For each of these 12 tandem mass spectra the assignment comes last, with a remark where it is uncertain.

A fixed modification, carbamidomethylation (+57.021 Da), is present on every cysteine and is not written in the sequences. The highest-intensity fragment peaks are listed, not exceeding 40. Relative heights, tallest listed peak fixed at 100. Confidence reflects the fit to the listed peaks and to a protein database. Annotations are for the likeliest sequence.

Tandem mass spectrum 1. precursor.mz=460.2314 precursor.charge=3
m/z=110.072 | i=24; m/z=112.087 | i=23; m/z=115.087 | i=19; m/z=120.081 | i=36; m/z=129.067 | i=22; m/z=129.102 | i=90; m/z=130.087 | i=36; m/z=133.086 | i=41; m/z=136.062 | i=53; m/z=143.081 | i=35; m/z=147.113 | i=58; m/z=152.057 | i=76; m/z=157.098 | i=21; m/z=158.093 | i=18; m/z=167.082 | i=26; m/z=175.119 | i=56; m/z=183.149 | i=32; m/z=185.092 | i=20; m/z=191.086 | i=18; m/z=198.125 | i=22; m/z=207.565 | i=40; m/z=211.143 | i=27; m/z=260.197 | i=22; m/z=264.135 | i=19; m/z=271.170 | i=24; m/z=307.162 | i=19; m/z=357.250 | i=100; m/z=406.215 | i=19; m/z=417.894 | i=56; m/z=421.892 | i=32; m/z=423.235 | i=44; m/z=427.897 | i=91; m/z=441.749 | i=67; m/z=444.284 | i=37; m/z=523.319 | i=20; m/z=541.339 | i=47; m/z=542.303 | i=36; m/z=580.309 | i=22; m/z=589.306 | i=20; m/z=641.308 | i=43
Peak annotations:
147.113 → y1 +K
260.197 → y2 +L
357.250 → y3 +P
444.284 → y4 +S
541.339 → y5 +P
271.170 → y5^2
129.102 → y1-H2O
130.087 → y1-NH3
523.319 → y5-H2O
641.308 → b7-H3PO4
191.086 → a2
Assignment: SMS(ph)KGPAVPSPLK
Confidence: 0.55
Alternatives: S(ph)MSKGPAVPSPLK (prob. 0.45)
The site of the modification is ambiguous.

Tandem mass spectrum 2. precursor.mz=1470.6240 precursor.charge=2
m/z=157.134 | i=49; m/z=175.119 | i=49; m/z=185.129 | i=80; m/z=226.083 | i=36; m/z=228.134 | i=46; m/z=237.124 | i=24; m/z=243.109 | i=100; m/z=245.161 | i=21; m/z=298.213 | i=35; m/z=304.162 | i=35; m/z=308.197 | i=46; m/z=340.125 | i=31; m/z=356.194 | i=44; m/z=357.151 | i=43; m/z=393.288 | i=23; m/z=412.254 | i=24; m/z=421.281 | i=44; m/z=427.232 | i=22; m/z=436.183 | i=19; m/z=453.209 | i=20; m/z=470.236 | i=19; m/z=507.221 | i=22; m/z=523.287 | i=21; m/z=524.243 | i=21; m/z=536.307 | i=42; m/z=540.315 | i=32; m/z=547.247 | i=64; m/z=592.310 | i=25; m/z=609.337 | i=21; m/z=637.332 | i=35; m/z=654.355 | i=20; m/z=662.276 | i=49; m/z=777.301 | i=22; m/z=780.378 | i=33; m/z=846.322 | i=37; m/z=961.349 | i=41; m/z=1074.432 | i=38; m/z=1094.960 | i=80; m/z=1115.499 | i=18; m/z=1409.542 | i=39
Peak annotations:
175.119 → y1 +R
304.162 → y2 +E
547.247 → y4 +NE
662.276 → y5 +D
777.301 → y6 +D
185.129 → b2 +AI
298.213 → b3 +I
412.254 → b4 +N
540.315 → b5 +Q
654.355 → b6 +N
846.322 → y7-H3PO4
961.349 → y8-H3PO4
1074.432 → y9-H3PO4
1409.542 → y12-H3PO4
1094.960 → y19-H3PO4^2
523.287 → b5-NH3
637.332 → b6-NH3
157.134 → a2
228.134 → internal-IN
243.109 → internal-NQ
308.197 → internal-PPL
356.194 → internal-INQ
357.151 → internal-NQN
421.281 → internal-PPLI
470.236 → internal-INQN
536.307 → internal-PPLID
Assignment: AIINQNPPLIDEDGYDIDS(ph)DDNEER
Confidence: 0.99

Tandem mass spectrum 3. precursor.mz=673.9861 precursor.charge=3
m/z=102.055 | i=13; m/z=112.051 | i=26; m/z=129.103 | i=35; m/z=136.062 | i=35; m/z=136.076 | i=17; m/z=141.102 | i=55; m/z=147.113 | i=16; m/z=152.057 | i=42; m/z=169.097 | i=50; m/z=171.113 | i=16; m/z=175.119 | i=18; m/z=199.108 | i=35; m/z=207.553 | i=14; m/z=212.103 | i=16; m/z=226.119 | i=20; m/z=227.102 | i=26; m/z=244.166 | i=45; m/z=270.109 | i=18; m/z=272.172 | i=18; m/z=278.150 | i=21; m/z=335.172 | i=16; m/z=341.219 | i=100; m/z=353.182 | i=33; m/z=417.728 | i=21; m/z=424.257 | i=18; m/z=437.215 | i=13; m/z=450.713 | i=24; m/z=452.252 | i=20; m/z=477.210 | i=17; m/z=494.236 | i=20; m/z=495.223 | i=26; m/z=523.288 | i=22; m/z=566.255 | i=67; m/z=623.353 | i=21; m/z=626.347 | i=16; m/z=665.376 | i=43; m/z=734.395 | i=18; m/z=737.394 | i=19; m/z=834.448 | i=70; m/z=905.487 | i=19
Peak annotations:
147.113 → y1 +K
244.166 → y2 +P
341.219 → y3 +P
171.113 → y3^2
623.353 → y6 +GPQ
737.394 → y7 +N
834.448 → y8 +P
417.728 → y8^2
905.487 → y9 +A
129.103 → y1-H2O
452.252 → y4-NH3
270.109 → b3-H3PO4
495.223 → b6-H3PO4
566.255 → b7-H3PO4
102.055 → a1
141.102 → internal-PA-CO
169.097 → internal-PA
199.108 → internal-PT
212.103 → internal-PN
226.119 → internal-PQ
353.182 → internal-PPTG
494.236 → internal-PNGPQ
523.288 → internal-PPTGVA
Assignment: (ac)-SAS(ph)PAGAPPTGVAPNGPQPPK
Confidence: 0.85
Alternatives: (ac)-S(ph)ASPAGAPPTGVAPNGPQPPK (prob. 0.15)
The site of the modification is ambiguous.

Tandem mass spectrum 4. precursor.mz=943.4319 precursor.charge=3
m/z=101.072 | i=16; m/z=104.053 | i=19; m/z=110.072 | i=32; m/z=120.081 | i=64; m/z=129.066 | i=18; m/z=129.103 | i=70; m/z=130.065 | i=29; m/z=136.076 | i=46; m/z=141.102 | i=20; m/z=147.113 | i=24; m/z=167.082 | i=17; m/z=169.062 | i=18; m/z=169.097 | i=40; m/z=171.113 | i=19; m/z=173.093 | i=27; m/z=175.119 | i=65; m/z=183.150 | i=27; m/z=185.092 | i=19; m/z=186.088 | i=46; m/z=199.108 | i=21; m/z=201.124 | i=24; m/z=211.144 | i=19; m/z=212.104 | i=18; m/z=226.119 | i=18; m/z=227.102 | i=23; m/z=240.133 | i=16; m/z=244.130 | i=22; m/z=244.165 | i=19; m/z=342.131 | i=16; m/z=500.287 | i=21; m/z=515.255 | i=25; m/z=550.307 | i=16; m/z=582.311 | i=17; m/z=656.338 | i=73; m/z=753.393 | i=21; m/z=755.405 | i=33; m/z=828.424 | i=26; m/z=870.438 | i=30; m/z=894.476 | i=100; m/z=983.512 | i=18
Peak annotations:
175.119 → y1 +R
656.338 → y6
755.405 → y7 +V
870.438 → y8 +D
983.512 → y9 +I
186.088 → b2 +GQ
169.062 → b2-NH3
101.072 → immonium Q
104.053 → immonium M
136.076 → immonium Y
Assignment: GQMGEAYNGITKDWT(ph)IIDVPPGTER
Confidence: 0.65
Alternatives: GQMGEAY(ph)NGITKDWTIIDVPPGTER (prob. 0.15); GQMGEAYNGIT(ph)KDWTIIDVPPGTER (prob. 0.05)
The site of the modification is ambiguous.

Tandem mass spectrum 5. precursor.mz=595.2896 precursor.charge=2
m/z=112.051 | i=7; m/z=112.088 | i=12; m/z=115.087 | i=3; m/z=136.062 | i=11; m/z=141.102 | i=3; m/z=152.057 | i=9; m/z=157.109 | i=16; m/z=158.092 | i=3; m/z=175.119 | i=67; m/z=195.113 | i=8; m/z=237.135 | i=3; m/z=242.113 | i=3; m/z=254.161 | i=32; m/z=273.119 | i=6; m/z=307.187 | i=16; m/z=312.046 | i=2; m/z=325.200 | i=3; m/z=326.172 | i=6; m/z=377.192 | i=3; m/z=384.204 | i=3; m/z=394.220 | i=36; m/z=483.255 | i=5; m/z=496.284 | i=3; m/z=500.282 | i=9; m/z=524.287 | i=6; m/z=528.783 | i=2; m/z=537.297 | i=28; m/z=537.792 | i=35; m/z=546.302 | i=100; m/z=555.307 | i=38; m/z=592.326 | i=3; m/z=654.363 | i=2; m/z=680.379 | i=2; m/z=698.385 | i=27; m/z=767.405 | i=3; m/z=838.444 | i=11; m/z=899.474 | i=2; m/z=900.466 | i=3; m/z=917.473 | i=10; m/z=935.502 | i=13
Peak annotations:
175.119 → y1 +R
500.282 → y4 +PID
698.385 → y6 +PT
254.161 → b2 +RP
325.200 → b3 +A
157.109 → y1-H2O
158.092 → y1-NH3
273.119 → y2-NH3
483.255 → y4-NH3
680.379 → y6-H2O
767.405 → y7-H3PO4
384.204 → y7-H3PO4^2
838.444 → y8-H3PO4
935.502 → y9-H3PO4
237.135 → b2-NH3
307.187 → b3-H2O
394.220 → b4-H3PO4
592.326 → b6-H3PO4
546.302 → prec-H3PO4^2
326.172 → internal-PID
112.088 → immonium R-NH3
Assignment: RPAS(ph)PTPIDR
Confidence: 0.99

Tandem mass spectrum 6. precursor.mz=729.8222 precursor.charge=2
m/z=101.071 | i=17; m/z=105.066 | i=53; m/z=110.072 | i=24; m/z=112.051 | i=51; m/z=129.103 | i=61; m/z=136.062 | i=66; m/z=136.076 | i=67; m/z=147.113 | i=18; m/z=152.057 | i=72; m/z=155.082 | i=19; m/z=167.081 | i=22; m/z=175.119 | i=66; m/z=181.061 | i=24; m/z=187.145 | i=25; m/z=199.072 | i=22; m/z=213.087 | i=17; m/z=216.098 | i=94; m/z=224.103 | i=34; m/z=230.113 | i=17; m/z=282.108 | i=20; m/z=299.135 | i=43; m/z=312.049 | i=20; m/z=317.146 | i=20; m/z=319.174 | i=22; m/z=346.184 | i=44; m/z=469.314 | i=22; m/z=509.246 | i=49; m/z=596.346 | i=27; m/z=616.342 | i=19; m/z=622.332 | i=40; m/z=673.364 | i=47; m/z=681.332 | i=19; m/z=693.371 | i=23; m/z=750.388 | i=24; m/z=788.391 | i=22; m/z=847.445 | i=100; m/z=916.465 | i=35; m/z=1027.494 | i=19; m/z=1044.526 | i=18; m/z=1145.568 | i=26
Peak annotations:
175.119 → y1 +R
346.184 → y3 +GN
509.246 → y4 +Y
622.332 → y5 +L
693.371 → y6 +A
750.388 → y7 +G
847.445 → y8 +P
216.098 → b2 +SQ
317.146 → b3 +T
916.465 → y9-H3PO4
1044.526 → y10-H3PO4
1145.568 → y11-H3PO4
199.072 → b2-NH3
299.135 → b3-H2O
155.082 → internal-PG
230.113 → internal-QT
101.071 → immonium Q
136.076 → immonium Y
Assignment: SQTQS(ph)PGALYGNR
Confidence: 0.99

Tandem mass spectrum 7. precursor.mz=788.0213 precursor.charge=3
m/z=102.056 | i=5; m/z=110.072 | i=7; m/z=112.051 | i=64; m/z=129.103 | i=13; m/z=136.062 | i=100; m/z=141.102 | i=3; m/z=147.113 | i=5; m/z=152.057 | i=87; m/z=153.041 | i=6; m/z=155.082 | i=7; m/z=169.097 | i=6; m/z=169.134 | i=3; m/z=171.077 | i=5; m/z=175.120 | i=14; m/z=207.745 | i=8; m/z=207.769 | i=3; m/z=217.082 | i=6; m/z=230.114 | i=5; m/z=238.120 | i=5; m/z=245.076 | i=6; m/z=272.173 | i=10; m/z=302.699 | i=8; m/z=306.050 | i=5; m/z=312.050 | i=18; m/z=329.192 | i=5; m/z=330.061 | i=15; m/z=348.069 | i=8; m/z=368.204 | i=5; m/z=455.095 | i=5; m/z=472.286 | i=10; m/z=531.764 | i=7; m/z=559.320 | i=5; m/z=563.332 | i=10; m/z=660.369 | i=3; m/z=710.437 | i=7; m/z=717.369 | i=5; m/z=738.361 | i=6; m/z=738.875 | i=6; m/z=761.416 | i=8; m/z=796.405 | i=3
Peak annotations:
175.120 → y1 +R
472.286 → y4 +PVT
559.320 → y5 +S
660.369 → y6 +T
761.416 → y7 +T
531.764 → y10^2 +PGM(ox)
368.204 → b3-H2O
Assignment: RQTGM(ox)GALGSTS(ph)GPGM(ox)TTSPVTR
Confidence: 0.35
Alternatives: RQTGM(ox)GALGS(ph)TSGPGM(ox)TTSPVTR (prob. 0.25); RQTGM(ox)GALGST(ph)SGPGM(ox)TTSPVTR (prob. 0.20); RQT(ph)GM(ox)GALGSTSGPGM(ox)TTSPVTR (prob. 0.10)
The site of the modification is ambiguous.

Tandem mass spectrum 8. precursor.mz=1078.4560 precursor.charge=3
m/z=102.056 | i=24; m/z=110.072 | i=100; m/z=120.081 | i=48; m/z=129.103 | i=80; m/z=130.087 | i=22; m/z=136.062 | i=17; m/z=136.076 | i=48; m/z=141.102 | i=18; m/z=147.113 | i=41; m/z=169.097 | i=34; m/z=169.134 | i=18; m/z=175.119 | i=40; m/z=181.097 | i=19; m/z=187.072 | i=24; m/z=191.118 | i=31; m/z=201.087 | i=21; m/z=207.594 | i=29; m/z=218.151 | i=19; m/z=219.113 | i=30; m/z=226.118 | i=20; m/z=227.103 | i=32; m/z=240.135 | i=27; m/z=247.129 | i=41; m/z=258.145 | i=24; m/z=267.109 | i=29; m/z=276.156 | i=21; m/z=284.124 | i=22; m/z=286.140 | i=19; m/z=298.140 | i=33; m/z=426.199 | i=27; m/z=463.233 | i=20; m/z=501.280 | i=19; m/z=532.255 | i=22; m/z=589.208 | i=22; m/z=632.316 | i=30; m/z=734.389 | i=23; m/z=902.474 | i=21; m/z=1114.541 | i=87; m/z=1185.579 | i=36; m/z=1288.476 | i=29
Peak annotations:
147.113 → y1 +K
276.156 → y2 +E
1114.541 → y10
1185.579 → y11 +A
589.208 → b5
129.103 → y1-H2O
130.087 → y1-NH3
258.145 → y2-H2O
226.118 → b2-H2O
227.103 → b2-NH3
1288.476 → b12-H3PO4
284.124 → internal-APD
463.233 → internal-PVHE
102.056 → immonium E
110.072 → immonium H
Assignment: KDDDDS(ph)ESADEVPVHESLAPDAAQNEIEK
Confidence: 0.40
Alternatives: KDDDDSES(ph)ADEVPVHESLAPDAAQNEIEK (prob. 0.30); KDDDDSESADEVPVHES(ph)LAPDAAQNEIEK (prob. 0.20)
The site of the modification is ambiguous.

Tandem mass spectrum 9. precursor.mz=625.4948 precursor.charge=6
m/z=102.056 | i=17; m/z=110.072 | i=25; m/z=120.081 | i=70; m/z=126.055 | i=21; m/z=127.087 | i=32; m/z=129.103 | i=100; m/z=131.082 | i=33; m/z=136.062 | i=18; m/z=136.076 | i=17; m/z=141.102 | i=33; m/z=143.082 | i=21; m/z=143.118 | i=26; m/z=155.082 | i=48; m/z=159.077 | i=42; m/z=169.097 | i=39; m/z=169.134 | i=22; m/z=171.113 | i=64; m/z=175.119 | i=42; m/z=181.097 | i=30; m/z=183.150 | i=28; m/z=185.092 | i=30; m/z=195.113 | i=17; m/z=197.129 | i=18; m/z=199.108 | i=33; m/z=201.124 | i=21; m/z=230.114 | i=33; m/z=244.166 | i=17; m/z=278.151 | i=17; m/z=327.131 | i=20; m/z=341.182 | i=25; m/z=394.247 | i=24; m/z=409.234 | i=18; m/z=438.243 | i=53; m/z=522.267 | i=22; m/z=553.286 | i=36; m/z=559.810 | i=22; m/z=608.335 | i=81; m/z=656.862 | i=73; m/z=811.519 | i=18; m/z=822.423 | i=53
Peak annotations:
175.119 → y1 +R
553.286 → y5
822.423 → y8 +PTA
559.810 → y11^2 +PAK
608.335 → y12^2 +P
656.862 → y13^2 +P
155.082 → b2 +GP
341.182 → b4 +VS
127.087 → a2
394.247 → internal-PPAK
110.072 → immonium H
Assignment: GPVSPAPSIQQQSKT(ph)PPVVASTPTPPPAKPTAPSHGR
Confidence: 0.25
Alternatives: GPVSPAPSIQQQSKTPPVVAST(ph)PTPPPAKPTAPSHGR (prob. 0.20); GPVSPAPSIQQQSKTPPVVAS(ph)TPTPPPAKPTAPSHGR (prob. 0.15); GPVSPAPSIQQQSKTPPVVASTPT(ph)PPPAKPTAPSHGR (prob. 0.10)
The site of the modification is ambiguous.

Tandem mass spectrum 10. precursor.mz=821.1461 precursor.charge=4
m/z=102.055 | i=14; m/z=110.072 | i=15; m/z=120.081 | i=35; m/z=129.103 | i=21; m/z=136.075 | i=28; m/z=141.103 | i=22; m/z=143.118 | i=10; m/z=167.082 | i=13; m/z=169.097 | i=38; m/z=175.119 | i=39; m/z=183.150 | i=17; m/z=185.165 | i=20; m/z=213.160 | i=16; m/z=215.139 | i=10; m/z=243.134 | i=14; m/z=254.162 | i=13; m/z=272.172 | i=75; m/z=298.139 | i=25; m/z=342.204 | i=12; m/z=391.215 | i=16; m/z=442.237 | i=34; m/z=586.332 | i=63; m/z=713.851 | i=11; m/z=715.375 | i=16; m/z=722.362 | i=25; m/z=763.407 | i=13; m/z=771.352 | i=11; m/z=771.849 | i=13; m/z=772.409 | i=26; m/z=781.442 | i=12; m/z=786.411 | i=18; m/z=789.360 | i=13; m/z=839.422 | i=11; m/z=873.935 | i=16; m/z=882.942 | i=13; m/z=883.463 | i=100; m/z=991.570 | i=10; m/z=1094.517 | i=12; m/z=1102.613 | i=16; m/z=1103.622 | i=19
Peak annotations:
175.119 → y1 +R
586.332 → y5
715.375 → y6 +E
786.411 → y7 +A
883.463 → y8 +P
442.237 → y8^2
213.160 → b2 +VI
1102.613 → b10
839.422 → b15^2
873.935 → b16-H3PO4^2
1094.517 → b21-H3PO4^2
185.165 → a2
141.103 → internal-PA-CO
169.097 → internal-PA
254.162 → internal-RP
298.139 → internal-PAE
102.055 → immonium E
110.072 → immonium H
136.075 → immonium Y
1103.622 → b10 M+1
Assignment: VIVANQRPSHPDYEAS(ph)PSEAGLPAEPVNTR
Confidence: 0.75
Alternatives: VIVANQRPSHPDYEASPS(ph)EAGLPAEPVNTR (prob. 0.15)
The site of the modification is ambiguous.

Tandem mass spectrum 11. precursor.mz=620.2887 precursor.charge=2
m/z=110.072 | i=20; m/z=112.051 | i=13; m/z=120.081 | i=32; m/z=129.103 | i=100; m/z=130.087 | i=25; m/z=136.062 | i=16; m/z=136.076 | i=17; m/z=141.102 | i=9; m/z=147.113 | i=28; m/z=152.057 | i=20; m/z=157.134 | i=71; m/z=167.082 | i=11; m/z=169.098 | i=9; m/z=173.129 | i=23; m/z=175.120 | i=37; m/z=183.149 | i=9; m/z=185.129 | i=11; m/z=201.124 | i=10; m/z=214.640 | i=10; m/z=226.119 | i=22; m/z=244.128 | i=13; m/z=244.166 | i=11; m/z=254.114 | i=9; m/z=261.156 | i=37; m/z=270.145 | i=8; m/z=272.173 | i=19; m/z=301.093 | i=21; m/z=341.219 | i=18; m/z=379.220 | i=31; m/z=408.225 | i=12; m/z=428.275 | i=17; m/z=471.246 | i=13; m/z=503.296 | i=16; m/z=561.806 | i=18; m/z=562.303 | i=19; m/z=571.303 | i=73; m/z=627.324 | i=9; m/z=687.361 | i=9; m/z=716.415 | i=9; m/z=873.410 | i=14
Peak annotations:
175.120 → y1 +R
272.173 → y2 +P
428.275 → y3 +R
379.220 → y6^2 +LTD
201.124 → b2 +SL
627.324 → y5-NH3
471.246 → y8-H3PO4^2
270.145 → b3-H3PO4
173.129 → a2
571.303 → prec-H3PO4^2
Assignment: SLS(ph)DLTDRPR
Confidence: 0.90

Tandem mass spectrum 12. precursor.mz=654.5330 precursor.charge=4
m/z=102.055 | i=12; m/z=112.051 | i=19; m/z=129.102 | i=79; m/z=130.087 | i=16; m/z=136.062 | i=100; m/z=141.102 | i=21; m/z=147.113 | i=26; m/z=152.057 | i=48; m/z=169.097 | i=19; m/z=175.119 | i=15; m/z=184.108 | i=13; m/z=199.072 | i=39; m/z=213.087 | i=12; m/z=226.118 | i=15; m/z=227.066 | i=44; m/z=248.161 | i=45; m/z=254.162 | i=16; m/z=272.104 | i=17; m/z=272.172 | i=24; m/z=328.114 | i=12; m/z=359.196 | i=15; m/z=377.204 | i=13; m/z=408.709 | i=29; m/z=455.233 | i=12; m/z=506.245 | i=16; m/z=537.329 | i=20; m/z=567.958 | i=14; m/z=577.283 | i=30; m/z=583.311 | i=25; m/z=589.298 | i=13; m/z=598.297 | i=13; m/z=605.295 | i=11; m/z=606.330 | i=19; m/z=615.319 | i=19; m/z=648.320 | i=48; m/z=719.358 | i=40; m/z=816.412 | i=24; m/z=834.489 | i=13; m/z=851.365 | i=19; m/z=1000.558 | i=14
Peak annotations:
147.113 → y1 +K
248.161 → y2 +T
377.204 → y3 +E
506.245 → y4 +E
577.283 → y5 +A
648.320 → y6 +A
719.358 → y7 +A
816.412 → y8 +P
408.709 → y8^2
129.102 → y1-H2O
130.087 → y1-NH3
359.196 → y3-H2O
851.365 → b15-H3PO4^2
102.055 → immonium E
Assignment: S(ph)DT(ph)ENKPVEEVKPDAPAAAEETK
Confidence: 0.90

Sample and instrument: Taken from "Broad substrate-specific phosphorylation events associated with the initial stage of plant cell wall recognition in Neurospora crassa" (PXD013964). The sample derives from Neurospora crassa. The digestion used trypsin. The spectra were recorded on Q Exactive.